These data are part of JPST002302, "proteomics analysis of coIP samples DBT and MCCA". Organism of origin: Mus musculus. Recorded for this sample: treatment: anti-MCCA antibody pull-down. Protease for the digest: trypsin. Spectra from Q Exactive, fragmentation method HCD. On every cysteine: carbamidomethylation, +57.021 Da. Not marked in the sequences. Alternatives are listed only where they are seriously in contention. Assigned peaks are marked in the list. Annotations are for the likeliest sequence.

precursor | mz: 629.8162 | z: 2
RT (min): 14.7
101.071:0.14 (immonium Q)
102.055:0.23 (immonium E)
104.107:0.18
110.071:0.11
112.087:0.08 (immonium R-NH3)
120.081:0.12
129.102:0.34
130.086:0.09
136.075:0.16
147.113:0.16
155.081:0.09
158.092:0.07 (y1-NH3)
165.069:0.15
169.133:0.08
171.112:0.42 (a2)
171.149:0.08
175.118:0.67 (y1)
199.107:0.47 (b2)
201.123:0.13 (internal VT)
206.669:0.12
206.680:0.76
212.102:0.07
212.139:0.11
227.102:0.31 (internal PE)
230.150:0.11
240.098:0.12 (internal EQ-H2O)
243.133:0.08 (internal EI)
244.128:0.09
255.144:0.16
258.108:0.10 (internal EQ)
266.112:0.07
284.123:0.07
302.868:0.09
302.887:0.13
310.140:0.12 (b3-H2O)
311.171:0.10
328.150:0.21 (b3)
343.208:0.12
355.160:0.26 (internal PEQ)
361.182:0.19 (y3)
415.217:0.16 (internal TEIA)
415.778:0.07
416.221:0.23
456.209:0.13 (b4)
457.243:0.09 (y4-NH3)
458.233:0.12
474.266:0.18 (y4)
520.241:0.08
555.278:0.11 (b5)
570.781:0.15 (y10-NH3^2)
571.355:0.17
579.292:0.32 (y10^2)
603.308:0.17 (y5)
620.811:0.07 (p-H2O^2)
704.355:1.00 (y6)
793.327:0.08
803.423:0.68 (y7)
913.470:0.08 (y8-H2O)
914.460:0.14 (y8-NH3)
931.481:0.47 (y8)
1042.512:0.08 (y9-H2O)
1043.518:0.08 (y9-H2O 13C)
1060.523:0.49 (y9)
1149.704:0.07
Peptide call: TPEQVTEIAN[Deamidated]R (confidence 98%)
Molecular formula: C52H87N15O21
Theoretical neutral mass: 1257.6201 Da
Mass error: -1.8 ppm
Protein match: Mitochondrial import inner membrane translocase subunit TIM50 (Timm50, Q9D880)
Taxon: Mus musculus
Measured neutral mass: 1257.618 Da
Order not fixed by the main ion series: A9-N10